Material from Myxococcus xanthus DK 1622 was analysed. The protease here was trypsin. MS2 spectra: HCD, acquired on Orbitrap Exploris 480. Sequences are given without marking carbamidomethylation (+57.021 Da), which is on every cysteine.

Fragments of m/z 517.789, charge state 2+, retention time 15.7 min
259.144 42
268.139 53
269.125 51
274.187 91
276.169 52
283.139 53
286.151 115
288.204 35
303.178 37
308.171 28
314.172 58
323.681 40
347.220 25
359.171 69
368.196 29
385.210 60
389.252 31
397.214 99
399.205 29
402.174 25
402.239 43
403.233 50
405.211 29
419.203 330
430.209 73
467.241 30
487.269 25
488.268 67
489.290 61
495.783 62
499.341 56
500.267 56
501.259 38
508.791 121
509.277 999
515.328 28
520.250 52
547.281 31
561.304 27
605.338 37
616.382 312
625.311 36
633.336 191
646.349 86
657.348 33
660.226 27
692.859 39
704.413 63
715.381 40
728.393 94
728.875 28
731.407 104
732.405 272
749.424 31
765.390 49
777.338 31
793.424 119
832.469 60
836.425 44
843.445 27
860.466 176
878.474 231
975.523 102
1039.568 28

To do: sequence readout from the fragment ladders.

Precursor neutral mass is 1033.563 Da (m/z 517.789, charge state 2+).

The y-ion series, read from the C-terminus, with a start of 19.018 (water plus a proton):
y2 303.178: +284.160 = tentatively Q + R, order unknown
y4 515.328: +212.150 = tentatively L/I + V, order unknown
y5 616.382: +101.054 = T
y6 731.407: +115.025 = D
y7 878.474: +147.067 = F
Going from the last y ion to the whole peptide (MH+): 156.10 = R

b ladder as read from the N-terminus, with a proton (1.007) as the base:
b? 419.203: +418.196 = a stretch that the mass alone does not identify
b? 520.250: +101.047 = T
b? 633.336: +113.086 = L/I
b? 732.405: +99.069 = V
b? 860.466: +128.061 = Q
From the end of the b ladder to the whole peptide (MH+, less water): 156.09 = R

The match is the peptide RFDTLVQR. Its calculated mass is 1033.567 Da. These steps cannot tell L from I.

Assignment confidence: very strong, 99%
Ions assigned:
509.277,p-NH3++
419.203,b3
616.382,y5
732.405,b6
878.474,y7
633.336,b5
860.466,b7
508.791,p-H2O++
286.151,y2-NH3
731.407,y6
704.413,a6
832.469,a7
520.250,b4
715.381,b6-NH3
303.178,y2
605.338,a5
308.171,b5-H2O++
515.328,y4
843.445,b7-NH3
402.174,b3-NH3